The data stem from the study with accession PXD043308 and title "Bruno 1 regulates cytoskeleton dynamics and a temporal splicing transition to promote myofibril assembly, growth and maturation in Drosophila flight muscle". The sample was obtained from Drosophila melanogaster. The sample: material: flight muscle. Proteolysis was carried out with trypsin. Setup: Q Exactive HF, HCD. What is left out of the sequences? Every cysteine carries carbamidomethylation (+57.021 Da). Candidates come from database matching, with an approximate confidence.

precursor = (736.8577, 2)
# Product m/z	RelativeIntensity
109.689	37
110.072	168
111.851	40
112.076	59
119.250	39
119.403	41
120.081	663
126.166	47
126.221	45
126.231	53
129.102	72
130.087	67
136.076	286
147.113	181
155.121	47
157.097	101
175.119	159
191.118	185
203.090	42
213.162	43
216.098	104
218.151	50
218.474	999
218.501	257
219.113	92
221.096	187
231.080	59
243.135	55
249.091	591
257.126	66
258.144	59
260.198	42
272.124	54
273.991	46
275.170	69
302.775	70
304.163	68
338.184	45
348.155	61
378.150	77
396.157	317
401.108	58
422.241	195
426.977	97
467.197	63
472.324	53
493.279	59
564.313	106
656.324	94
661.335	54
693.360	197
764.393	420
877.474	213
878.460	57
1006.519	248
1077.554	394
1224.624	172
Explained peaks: 147.113 y1 +K, 275.170 y2 +Q, 422.241 y3 +F, 493.279 y4 +A, 564.313 y5 +A, 693.360 y6 +E, 764.393 y7 +A, 877.474 y8 +I, 1006.519 y9 +E, 1077.554 y10 +A, 1224.624 y11 +F, 249.091 b2 +M[Oxidation]T, 396.157 b3 +F, 467.197 b4 +A, 129.102 y1-H2O, 130.087 y1-NH3, 258.144 y2-NH3, 231.080 b2-H2O, 378.150 b3-H2O, 221.096 a2, 191.118 internal FA-CO, 219.113 internal FA, 243.135 internal EI, 272.124 internal AEA, 348.155 internal FAE, 120.081 imm F
Candidate: M[Oxidation]TFAEIAEAAFQK
Estimated confidence: 99%
Alternative assignments: nothing close
Molecular formula: C66H101N15O21S | Error: -0.6 ppm | Explained intensity: 59% | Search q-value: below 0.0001 | Protein match: Proton-coupled amino acid transporter-like protein pathetic (path, Q9VT04) | Precursor neutral mass: 1471.701 Da | Order taken from the database: M1-T2